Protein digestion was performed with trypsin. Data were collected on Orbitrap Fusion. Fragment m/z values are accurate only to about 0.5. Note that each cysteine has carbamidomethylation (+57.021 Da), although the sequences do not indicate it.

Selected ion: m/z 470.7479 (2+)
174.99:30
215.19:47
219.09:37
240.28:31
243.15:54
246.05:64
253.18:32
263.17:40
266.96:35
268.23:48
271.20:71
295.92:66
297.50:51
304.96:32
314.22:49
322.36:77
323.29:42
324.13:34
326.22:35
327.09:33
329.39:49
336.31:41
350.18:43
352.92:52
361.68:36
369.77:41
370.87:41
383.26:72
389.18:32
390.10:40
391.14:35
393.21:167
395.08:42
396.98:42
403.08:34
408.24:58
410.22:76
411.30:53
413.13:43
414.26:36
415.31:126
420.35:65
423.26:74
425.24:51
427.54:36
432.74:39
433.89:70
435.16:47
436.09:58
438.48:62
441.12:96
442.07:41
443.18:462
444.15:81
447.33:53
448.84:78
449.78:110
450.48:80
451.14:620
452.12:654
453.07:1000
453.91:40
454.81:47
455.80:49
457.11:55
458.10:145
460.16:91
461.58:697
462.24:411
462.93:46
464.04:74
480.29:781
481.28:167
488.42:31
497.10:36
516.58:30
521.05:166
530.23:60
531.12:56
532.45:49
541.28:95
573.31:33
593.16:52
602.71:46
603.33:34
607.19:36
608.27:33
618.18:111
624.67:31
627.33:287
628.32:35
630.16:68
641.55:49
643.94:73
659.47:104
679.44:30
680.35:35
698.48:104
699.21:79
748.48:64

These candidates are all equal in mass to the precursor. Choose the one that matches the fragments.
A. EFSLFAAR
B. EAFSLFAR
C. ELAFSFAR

It is C, ELAFSFAR.

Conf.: 0.98
Marked peaks: y3 (393.21); y4 (480.29); y5 (627.33); y6 (698.48); b2 (243.15); y6-H2O (680.35); b4-H2O (443.18); a2 (215.19); precursor-H2O^2+ (461.58); b4-H2O 13C (444.15); y4 13C (481.28); y5 13C (628.32)